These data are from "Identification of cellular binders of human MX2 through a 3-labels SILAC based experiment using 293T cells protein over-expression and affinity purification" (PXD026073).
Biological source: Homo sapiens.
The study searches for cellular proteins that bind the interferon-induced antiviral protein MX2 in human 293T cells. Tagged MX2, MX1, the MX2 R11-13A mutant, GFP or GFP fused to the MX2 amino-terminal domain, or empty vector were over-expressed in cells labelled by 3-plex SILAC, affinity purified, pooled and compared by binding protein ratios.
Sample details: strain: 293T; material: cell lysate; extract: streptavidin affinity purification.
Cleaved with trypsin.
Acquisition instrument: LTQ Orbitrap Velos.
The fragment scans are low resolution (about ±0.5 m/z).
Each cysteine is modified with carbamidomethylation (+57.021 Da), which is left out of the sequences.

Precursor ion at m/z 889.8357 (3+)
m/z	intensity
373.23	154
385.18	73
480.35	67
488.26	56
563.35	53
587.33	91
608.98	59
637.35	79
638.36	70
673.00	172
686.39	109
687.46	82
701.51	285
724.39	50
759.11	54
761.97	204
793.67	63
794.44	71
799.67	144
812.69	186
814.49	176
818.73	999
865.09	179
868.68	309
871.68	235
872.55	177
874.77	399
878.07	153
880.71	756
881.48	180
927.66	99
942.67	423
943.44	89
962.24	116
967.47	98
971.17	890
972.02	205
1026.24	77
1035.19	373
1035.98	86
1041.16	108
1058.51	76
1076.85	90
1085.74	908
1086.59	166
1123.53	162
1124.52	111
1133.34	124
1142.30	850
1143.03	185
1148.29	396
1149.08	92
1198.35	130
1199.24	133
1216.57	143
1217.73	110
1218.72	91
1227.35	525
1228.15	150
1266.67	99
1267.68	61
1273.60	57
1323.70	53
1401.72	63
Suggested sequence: no reliable match